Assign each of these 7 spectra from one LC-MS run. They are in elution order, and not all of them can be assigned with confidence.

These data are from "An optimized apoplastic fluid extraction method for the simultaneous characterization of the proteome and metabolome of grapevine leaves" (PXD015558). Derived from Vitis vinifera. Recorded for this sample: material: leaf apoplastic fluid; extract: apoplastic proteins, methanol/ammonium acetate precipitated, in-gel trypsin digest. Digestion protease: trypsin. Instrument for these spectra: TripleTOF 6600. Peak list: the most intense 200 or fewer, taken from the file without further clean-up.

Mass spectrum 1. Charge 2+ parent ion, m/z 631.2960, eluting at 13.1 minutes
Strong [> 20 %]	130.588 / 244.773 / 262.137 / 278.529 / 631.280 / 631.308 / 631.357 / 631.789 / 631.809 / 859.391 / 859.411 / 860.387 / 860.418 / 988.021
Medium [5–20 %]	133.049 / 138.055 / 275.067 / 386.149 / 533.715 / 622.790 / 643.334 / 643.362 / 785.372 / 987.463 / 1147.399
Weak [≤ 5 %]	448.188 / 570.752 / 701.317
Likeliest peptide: NC(cam)KPNSLGEDK
Confidence in the match: 90%
Mods: carbamidomethylation on C2
Mass error: +0.5 ppm
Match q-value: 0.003
Fragment assignments: 262.137 -> y2, 386.149 -> b3-NH3, 448.188 -> y4, 622.790 -> precursor-NH3++, 701.317 -> b6, 859.411 -> y8, 860.418 -> y8 isotope

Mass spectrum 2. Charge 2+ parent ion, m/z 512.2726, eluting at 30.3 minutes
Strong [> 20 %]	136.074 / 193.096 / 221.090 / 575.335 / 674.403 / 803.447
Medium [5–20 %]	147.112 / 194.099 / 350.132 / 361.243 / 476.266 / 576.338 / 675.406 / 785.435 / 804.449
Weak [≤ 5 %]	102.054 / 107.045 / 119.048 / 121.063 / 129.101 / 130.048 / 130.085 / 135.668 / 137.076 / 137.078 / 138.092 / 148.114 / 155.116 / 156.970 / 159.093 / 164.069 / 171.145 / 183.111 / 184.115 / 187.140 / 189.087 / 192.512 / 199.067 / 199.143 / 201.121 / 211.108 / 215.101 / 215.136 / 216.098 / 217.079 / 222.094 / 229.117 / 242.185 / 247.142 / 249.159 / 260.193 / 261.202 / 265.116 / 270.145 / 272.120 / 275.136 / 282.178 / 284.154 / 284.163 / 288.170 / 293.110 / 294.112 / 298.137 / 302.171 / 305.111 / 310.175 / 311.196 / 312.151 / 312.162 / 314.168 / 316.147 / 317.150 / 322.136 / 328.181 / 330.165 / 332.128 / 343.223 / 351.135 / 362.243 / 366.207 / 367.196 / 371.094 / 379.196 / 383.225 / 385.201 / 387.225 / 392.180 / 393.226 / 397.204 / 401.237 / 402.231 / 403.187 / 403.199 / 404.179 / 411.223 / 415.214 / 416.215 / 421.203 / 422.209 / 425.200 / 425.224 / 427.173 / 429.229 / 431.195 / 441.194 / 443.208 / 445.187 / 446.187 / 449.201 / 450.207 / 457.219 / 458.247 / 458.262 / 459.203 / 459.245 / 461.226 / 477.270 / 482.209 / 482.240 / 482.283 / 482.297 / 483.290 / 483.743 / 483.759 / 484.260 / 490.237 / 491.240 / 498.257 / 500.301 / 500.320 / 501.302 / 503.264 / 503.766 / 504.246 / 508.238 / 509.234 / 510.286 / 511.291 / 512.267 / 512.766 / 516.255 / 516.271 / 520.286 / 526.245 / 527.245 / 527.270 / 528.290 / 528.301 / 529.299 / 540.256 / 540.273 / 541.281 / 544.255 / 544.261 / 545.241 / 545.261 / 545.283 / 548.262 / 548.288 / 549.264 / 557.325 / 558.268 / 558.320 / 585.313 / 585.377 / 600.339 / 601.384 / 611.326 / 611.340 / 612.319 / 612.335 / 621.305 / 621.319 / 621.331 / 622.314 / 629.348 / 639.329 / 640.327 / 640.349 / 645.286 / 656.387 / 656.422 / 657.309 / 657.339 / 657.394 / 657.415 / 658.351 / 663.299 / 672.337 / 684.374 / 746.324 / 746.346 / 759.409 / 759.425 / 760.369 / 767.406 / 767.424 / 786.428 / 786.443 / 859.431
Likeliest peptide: GYEVVDTIK
Confidence in the match: 98%
Mods: none
Mass error: +2.2 ppm
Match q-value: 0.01
Fragment assignments: 102.054 -> imm. E, 129.101 -> y1-H2O, 130.085 -> y1-NH3, 136.074 -> imm. Y, 137.076 -> imm. Y isotope, 137.078 -> imm. Y isotope, 147.112 -> y1, 148.114 -> y1 isotope, 171.145 -> internal VV-CO, 187.140 -> internal TI-CO, 189.087 -> internal DT-CO, 193.096 -> a2, 194.099 -> a2 isotope, 199.067 -> internal DT-H2O, 199.143 -> internal VV, 201.121 -> internal EV-CO, 211.108 -> internal EV-H2O, 215.101 -> internal VD, 215.136 -> internal TI, 217.079 -> internal DT, 221.090 -> b2, 222.094 -> b2 isotope, 229.117 -> internal EV, 242.185 -> y2-H2O, 260.193 -> y2, 261.202 -> y2 isotope, 265.116 -> internal YE-CO, 288.170 -> y5++, 293.110 -> internal YE, 294.112 -> internal YE isotope, 298.137 -> internal VDT-H2O, 310.175 -> internal EVV-H2O, 312.151 -> internal DTI-H2O, 314.168 -> internal VVD, 316.147 -> internal VDT, 317.150 -> internal VDT isotope, 322.136 -> a3, 328.181 -> internal EVV, 330.165 -> internal DTI, 350.132 -> b3, 351.135 -> b3 isotope, 361.243 -> y3, 362.243 -> y3 isotope, 392.180 -> internal YEV, 393.226 -> y7-H2O++, 402.231 -> y7++, 415.214 -> internal VVDT, 416.215 -> internal VVDT isotope, 421.203 -> a4, 422.209 -> a4 isotope, 429.229 -> internal VDTI, 431.195 -> b4-H2O, 443.208 -> internal EVVD, 449.201 -> b4, 450.207 -> b4 isotope, 458.262 -> y4-H2O, 476.266 -> y4, 477.270 -> y4 isotope, 483.759 -> y8++, 484.260 -> y8++ isotope, 491.240 -> internal YEVV, 503.264 -> precursor-H2O++, 503.766 -> precursor-H2O++ isotope, 512.267 -> precursor++, 512.766 -> precursor++ isotope, 548.262 -> b5, 549.264 -> b5 isotope, 557.325 -> y5-H2O, 558.320 -> y5-H2O isotope, 575.335 -> y5, 576.338 -> y5 isotope, 645.286 -> b6-H2O, 656.387 -> y6-H2O, 663.299 -> b6, 674.403 -> y6, 675.406 -> y6 isotope, 746.324 -> b7-H2O, 785.435 -> y7-H2O, 786.428 -> y7-NH3, 786.443 -> y7-H2O isotope, 803.447 -> y7, 804.449 -> y7 isotope

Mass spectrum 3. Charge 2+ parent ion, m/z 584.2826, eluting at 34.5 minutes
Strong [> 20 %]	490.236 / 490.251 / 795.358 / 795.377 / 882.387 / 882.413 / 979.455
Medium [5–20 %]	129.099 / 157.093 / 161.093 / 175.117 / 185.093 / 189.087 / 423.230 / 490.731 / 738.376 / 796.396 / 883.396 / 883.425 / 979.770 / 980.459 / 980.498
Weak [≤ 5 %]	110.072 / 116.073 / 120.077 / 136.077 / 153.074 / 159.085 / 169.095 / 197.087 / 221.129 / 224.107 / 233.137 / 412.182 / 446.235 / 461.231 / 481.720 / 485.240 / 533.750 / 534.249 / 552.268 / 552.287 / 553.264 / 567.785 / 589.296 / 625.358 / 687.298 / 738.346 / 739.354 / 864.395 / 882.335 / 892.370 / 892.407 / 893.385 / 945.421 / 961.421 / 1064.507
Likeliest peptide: TSPSGWETFR
Confidence in the match: 90%
Mods: none
Mass error: +12.8 ppm
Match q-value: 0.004
Fragment assignments: 157.093 -> internal SP-CO, 161.093 -> a2, 175.117 -> y1, 185.093 -> internal SP, 189.087 -> b2, 412.182 -> b5-H2O, 423.230 -> y3, 481.720 -> y8-NH3++, 490.236 -> y8++, 490.731 -> y8++ isotope, 533.750 -> y9++, 534.249 -> y4-H2O, 552.287 -> y4, 738.346 -> y5, 795.377 -> y6, 864.395 -> y7-H2O, 882.413 -> y7, 883.425 -> y7 isotope, 961.421 -> y8-H2O, 979.455 -> y8, 980.459 -> y8 isotope

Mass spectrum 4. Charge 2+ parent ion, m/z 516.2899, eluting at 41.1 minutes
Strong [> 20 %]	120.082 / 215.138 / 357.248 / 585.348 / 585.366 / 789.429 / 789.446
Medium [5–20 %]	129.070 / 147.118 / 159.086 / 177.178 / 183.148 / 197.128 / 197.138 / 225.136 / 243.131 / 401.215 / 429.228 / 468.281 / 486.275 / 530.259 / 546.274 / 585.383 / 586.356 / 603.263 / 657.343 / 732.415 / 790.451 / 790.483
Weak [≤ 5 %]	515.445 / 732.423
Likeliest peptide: ELGFVEPLK
Confidence in the match: 90%
Mods: none
Mass error: -4.5 ppm
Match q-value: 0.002
Protein: GDSL esterase/lipase (VitviT2T_000615, A0ABY9BCZ8)
Residues: 295-303
Fragment assignments: 120.082 -> imm. F, 147.118 -> y1, 215.138 -> a2, 243.131 -> b2, 357.248 -> y3, 429.228 -> b4-H2O, 468.281 -> y4-H2O, 486.275 -> y4, 546.274 -> b5, 585.366 -> y5, 657.343 -> b6-H2O, 732.423 -> y6, 789.446 -> y7, 790.451 -> y7 isotope

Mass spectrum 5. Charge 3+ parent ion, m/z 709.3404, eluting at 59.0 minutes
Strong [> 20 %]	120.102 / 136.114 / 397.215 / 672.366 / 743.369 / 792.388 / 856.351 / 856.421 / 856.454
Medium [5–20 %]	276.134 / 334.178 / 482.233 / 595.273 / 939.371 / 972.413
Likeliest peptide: GLYM(ox)FDIGQNDLAGAFYSK
Confidence in the match: 85%
Alternative assignments: anything else - 15%
Mods: oxidation on M4
Mass error: +7.9 ppm
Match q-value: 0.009
Fragment assignments: 276.134 -> internal GAF, 334.178 -> b3, 397.215 -> y3, 743.369 -> y7, 792.388 -> b7-CH4SO, 856.421 -> b7, 856.454 -> y8

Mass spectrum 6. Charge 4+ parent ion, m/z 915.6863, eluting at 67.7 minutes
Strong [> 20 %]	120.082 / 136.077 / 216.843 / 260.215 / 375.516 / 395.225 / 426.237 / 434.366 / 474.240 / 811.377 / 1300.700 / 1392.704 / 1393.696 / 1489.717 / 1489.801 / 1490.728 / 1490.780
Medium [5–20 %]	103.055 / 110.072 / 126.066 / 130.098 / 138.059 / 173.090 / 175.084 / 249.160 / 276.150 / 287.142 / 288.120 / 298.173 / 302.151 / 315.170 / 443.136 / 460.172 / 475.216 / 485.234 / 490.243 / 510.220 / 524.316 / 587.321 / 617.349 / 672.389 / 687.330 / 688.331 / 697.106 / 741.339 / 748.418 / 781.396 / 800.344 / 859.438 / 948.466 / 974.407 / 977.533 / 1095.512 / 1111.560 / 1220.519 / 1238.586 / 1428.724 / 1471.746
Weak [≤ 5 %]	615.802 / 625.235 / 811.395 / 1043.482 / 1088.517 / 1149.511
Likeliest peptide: GPFATIGAFDTC(cam)FAATNEDIAPPVTFHFTGMDLK
Confidence in the match: 80%
Alternative assignments: anything else - 20%
Fragment assignments: 110.072 -> imm. H, 120.082 -> imm. F, 298.173 -> internal PVT, 302.151 -> b3, 395.225 -> internal PPVT, 460.172 -> internal TNED, 474.240 -> b5, 587.321 -> b6, 688.331 -> y12-NH3++, 811.395 -> y7, 948.466 -> y8, 1095.512 -> y9, 1220.519 -> b12-H2O, 1238.586 -> b12, 1392.704 -> y12, 1393.696 -> y12 isotope, 1471.746 -> y13-H2O, 1489.717 -> y13, 1490.728 -> y13 isotope

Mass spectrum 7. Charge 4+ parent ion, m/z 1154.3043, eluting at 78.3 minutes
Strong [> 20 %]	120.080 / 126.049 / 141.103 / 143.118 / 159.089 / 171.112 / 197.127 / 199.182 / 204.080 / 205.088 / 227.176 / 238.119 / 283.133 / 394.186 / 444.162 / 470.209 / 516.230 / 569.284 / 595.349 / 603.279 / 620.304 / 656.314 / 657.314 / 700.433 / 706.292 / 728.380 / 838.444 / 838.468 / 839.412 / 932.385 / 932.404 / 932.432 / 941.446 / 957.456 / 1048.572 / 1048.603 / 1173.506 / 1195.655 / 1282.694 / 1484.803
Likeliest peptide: no confident match